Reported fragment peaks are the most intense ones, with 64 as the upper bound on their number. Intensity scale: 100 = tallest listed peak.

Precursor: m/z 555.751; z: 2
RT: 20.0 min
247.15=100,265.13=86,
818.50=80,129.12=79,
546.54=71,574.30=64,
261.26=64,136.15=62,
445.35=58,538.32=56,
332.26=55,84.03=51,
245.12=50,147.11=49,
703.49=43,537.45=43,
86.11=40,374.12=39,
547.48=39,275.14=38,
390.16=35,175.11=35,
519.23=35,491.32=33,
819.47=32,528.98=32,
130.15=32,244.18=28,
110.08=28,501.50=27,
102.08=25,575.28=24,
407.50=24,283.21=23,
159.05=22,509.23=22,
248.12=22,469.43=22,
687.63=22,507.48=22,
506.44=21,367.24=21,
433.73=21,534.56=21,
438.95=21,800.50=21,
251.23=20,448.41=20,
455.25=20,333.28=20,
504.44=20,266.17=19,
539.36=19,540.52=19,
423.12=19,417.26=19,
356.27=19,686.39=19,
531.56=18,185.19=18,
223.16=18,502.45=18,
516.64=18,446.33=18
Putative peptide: EYDEELANK [high, 99%]
Mods: none; Monoisotopic mass: 1109.4877 Da; Explained intensity: 46%; Species: Toxoplasma gondii; Measured neutral mass: 1109.487 Da; Order not fixed by the main ion series: none
Peak annotations: 147.11 y_1 | 261.26 y_2 | 332.26 y_3 | 445.35 y_4 | 574.30 y_5 | 703.49 y_6 | 818.50 y_7 | 491.32 y_8^2 | 244.18 y_2-17 | 686.39 y_6-17 | 800.50 y_7-18 | 275.14 b_2-18 | 390.16 b_3-18 | 519.23 b_4-18 | 102.08 a_1 | 265.13 a_2 | 509.23 a_4 | 546.54 prec-18^2 | 86.11 immonium L/I | 136.15 immonium Y | 446.33 y_4 M+1 | 575.28 y_5 M+1 | 819.47 y_7 M+1

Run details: The sample under study is from Toxoplasma gondii. Proteins were digested with trypsin. The data come from Orbitrap Eclipse. The fragment scans are low resolution (about ±0.5 m/z).